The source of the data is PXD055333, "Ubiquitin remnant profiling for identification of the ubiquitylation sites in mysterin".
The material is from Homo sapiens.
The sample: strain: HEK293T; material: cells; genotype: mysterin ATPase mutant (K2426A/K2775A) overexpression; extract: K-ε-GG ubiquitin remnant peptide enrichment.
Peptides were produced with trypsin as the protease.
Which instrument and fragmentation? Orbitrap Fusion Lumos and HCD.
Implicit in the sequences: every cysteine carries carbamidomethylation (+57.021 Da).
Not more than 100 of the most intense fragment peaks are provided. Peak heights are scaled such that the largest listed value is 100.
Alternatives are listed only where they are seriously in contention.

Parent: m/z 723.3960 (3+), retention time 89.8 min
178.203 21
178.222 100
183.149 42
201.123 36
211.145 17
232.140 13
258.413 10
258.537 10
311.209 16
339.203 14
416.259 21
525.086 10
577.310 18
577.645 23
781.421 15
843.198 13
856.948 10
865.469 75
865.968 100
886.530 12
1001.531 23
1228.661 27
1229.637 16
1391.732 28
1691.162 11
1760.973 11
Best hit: EVPLPAGIYNLDDLK(gg)ALGR
How sure: very likely
PTMs: a diglycine remnant of ubiquitin on K15
Chemical formula: C97H158N26O30
Calculated monoisotopic mass: 2167.1637 Da
Intensity explained: 52%
Cleavages seen: 7 of 18
Species: Homo sapiens
Neutral mass: 2167.166 Da
Order taken from the database: E1-L4, P5-A6, G7-I8, N10-L11, D12-K15, A16-L17, G18-R19
Peak labels: y2 at 232.140, y4 at 416.259, y8 at 1001.531, y10 at 1228.661, y11 at 1391.732, y13 2+ at 781.421, y15 2+ at 865.469, y15-NH3 2+ at 856.948, a2 at 201.123, internal LPAG at 339.203, y15 2+ isotope at 865.968